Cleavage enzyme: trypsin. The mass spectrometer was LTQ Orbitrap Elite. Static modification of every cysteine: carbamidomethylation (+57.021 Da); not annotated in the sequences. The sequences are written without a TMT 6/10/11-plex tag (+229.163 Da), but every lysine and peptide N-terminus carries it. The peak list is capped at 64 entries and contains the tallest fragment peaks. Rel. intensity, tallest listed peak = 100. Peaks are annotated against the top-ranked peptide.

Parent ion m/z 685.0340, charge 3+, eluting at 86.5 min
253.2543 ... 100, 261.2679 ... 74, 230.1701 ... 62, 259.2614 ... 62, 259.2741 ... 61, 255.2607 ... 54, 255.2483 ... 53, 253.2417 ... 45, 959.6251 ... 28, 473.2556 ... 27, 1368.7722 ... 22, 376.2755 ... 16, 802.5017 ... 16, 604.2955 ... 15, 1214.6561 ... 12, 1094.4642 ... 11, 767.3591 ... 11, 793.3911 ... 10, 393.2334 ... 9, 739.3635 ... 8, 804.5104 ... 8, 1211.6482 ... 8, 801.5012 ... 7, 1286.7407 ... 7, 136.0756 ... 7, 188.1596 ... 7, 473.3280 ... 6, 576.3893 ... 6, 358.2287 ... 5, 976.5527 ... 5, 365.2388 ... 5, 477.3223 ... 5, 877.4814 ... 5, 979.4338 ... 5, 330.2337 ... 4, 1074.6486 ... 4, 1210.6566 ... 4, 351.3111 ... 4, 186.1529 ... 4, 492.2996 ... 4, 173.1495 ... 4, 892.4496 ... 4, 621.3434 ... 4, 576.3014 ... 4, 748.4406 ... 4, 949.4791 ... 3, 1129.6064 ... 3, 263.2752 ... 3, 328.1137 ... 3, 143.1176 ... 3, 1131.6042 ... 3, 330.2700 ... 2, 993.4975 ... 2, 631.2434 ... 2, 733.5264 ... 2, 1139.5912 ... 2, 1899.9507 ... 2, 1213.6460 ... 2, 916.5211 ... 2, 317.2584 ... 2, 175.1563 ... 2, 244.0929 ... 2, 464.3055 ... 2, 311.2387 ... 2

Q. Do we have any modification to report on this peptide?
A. Negative.

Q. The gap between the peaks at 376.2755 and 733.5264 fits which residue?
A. The spacing comes out at 357.2509. That corresponds to lysine (K) with a TMT 6/10/11-plex tag, residue mass 357.2579.

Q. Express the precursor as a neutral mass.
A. The m/z less the proton mass (1.00728), all multiplied by 3, is 2052.080 Da.

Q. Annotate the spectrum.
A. 376.2755 = y1, 733.5264 = y2, 959.6251 = y4, 1074.6486 = y5, 1286.7407 = y7, 358.2287 = b1, 473.2556 = b2, 604.2955 = b3, 767.3591 = b4, 979.4338 = b6, 1094.4642 = b7, 330.2337 = a1, 576.3014 = a3, 739.3635 = a4, 136.0756 = imm(Y), 230.1701 = intact tag

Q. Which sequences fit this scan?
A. QDMYPDDPEKK - 0.99
Likely interfering peptide: YVEGDVTK, charge 2, m/z 684.89; its peaks: 477.3223 = y2, 492.2996 = b2, 576.3893 = y3, 621.3434 = b3, 748.4406 = y5, 793.3911 = b5, 877.4814 = y6, 976.5527 = y7